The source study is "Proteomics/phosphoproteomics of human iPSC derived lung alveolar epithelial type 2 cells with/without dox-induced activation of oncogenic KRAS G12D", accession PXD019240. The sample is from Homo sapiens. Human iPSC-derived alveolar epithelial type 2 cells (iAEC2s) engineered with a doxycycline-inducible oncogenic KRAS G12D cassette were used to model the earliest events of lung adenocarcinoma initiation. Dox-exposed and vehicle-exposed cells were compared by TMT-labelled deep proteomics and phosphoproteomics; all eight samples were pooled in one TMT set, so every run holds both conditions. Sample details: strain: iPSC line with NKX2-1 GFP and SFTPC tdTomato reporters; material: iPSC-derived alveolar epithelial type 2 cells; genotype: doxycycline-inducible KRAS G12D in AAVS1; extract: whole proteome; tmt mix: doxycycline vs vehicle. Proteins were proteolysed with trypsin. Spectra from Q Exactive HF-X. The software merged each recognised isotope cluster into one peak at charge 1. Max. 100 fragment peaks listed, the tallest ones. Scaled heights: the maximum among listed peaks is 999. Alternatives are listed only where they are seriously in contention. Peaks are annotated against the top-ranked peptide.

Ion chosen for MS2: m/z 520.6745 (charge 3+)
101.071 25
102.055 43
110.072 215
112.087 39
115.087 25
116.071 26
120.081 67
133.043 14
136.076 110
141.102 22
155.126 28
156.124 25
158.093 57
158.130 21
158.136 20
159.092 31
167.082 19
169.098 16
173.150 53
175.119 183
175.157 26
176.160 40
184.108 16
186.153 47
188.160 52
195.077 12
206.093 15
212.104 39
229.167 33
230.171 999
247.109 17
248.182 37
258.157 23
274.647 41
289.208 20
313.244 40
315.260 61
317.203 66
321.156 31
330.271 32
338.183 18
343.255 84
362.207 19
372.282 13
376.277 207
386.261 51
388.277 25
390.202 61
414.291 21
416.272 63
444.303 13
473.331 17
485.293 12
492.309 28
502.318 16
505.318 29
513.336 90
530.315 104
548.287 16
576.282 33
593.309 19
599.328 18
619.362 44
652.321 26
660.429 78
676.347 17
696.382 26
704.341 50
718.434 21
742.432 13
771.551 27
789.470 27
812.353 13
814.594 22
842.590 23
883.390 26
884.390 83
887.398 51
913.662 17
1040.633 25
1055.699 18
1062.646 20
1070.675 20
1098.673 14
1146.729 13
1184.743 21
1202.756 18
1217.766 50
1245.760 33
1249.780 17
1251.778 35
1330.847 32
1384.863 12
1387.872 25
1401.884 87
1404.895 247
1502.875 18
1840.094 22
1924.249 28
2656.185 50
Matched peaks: 102.055 = Imm-E, 230.171 = tag ion, 315.260 = a1, 343.255 = b1, 376.277 = y1, 414.291 = b2, 505.318 = y2, 619.362 = y3, 718.434 = y4, 771.551 = b3, 789.470 = y5, 814.594 = a4, 842.590 = b4, 1055.699 = b6, 1146.729 = y6, 1184.743 = b7, 1217.766 = y7
Match: (+229.16)-IAK(+229.16)AVNEK(+229.16)
P(correct): 0.90
Modifications: a TMT 6/10/11-plex tag on the N-terminus, a TMT 6/10/11-plex tag on K3 and a TMT 6/10/11-plex tag on K8 | Monoisotopic mass: 1559.0015 Da | Mass error: +0.1 ppm | Matched intensity: 34% | Bond coverage: 7 of 7 | From protein: Alpha-enolase (ENO1, P06733) | Protein positions: 328-335 | Stretches of unproven order: none